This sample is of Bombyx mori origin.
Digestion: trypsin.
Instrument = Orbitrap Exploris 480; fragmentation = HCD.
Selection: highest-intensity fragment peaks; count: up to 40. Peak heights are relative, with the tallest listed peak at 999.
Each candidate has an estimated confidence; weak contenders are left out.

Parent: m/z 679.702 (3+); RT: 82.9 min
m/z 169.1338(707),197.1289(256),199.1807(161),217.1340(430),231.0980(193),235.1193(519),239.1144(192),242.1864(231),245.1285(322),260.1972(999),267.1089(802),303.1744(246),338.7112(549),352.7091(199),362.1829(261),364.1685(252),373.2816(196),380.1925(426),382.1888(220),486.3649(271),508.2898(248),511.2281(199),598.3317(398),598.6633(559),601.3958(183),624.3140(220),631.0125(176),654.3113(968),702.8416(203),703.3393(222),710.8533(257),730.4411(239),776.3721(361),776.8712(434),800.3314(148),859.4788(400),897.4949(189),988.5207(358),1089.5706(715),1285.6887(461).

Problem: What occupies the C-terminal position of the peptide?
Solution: Lysine (K).

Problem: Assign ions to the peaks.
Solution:
260.1972 y2 +LK
373.2816 y3 +I
486.3649 y4 +L
601.3958 y5 +D
730.4411 y6 +E
859.4788 y7 +E
988.5207 y8 +E
1089.5706 y9 +T
1285.6887 y11 +PV
598.3317 y15³⁺
245.1285 b2 +FP
382.1888 b3 +H
511.2281 b4 +E
624.3140 b5 +I
776.3721 b13²⁺
242.1864 y2-H2O
217.1340 a2
362.1829 internal-HEI-H2O
380.1925 internal-HEI
508.2898 internal-HEIK
598.6633 y15³⁺+i
776.8712 b13²⁺+i

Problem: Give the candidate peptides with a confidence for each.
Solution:
- FPHEIKPVTEEEDLILK (confidence 0.99)